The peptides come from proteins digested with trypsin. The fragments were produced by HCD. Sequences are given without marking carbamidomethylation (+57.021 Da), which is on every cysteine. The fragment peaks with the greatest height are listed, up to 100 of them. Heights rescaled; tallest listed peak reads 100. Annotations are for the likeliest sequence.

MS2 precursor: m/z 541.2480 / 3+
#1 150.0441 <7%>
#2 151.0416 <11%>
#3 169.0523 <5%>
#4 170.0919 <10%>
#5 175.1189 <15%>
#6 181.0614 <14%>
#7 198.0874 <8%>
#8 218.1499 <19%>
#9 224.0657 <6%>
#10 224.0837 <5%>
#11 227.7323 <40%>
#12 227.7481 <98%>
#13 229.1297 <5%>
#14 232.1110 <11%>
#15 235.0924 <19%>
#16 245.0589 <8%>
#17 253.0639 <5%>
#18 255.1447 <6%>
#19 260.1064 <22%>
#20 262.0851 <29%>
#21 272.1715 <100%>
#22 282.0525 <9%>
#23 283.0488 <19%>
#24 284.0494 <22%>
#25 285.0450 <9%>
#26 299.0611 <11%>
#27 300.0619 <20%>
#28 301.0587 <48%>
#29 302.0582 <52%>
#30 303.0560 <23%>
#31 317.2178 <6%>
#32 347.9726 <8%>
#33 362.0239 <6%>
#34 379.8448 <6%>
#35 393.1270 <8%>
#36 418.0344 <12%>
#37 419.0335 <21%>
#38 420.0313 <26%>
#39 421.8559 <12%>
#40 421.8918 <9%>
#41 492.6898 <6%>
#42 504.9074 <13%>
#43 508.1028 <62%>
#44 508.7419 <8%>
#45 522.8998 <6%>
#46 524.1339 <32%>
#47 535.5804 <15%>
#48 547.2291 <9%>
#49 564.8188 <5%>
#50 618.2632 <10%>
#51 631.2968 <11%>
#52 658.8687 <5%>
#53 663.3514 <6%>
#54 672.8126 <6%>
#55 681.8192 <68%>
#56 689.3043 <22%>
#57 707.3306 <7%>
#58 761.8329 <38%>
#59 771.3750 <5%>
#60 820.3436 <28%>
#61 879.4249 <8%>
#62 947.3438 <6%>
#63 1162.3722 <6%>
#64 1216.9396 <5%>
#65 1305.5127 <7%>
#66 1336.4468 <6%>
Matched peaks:
y2 +AK 218.1499
y3 +V 317.2178
y6 +SCV 663.3514
y8 +SE 879.4249
y9++ +H 508.7419
y12++ +SSA 631.2968
y13++ +T 681.8192
y14++ +C 761.8329
b2 +VC 260.1064
b12 1305.5127
y13-H2O++ 672.8126
a2 232.1110
Suggested sequence: VCTSSAHSESCVVAK
Match confidence: 0.99
Alternatives: -
Modifications: only the fixed ones
Matched intensity: 18%
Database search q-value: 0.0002
Order taken from the database: S4-A6, S8-E9, S10-V12, A14-K15
Apparently also in the isolation window: NMM(ox)AACDPR (2+), giving y1 175.1189, y2 272.1715, b3 393.1270, y4 547.2291, y5 618.2632, y6 689.3043